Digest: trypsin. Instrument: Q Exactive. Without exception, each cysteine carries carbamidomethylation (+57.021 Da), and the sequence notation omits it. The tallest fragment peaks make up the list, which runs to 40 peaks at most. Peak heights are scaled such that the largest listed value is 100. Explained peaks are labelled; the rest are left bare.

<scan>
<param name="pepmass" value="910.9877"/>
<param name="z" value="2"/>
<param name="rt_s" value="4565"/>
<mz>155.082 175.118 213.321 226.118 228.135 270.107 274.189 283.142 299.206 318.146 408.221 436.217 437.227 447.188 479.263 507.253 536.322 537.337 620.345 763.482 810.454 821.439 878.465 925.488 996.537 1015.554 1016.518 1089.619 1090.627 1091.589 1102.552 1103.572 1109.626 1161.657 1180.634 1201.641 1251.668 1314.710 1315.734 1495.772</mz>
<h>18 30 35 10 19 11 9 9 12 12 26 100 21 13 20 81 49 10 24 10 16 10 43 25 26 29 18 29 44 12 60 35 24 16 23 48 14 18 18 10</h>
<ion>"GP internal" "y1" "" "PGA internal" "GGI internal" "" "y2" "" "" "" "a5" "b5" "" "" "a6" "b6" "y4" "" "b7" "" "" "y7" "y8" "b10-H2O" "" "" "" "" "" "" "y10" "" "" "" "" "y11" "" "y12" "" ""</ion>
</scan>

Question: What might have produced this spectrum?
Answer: (pyro)-QLGPGAIVSHGGIDYVVR
Match probability: 99%
Alternatives: none

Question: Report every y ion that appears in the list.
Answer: y1, y2, y4, y7, y8, y10, y11 and y12.

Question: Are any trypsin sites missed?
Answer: There are none.

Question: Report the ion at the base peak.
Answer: m/z 436.217 corresponds to b5, i.e. the first 5 residues (QLGPG), charge 1+.

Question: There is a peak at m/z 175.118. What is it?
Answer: The signal at m/z 175.118 is annotated y1: the last residue (R), charge 1+.